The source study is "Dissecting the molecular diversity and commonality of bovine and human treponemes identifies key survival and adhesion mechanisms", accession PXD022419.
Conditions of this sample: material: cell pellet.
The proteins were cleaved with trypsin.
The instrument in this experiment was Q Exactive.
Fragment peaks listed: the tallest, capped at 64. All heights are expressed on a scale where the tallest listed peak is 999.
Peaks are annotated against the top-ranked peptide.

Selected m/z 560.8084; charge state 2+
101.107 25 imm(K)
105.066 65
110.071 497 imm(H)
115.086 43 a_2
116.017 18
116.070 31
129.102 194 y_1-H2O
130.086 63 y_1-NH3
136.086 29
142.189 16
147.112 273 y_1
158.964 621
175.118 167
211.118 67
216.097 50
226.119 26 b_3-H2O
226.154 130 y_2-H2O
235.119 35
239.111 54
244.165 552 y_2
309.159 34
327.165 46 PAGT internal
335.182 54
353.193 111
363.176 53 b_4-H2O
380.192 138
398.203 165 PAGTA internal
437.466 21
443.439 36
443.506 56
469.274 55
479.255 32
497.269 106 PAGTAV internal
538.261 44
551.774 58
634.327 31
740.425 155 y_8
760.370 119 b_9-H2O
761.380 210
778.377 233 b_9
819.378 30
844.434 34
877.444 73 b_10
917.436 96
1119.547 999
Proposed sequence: AATHPAGTAVPK
Confidence: very likely
Elemental formula: C49H81N15O15 | Theoretical neutral mass: 1119.6037 Da | Mass error: -1.3 ppm | Explained intensity: 46% | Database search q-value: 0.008 | Neutral mass: 1119.602 Da | Order not fixed by the main ion series: A1-H4, P5-A9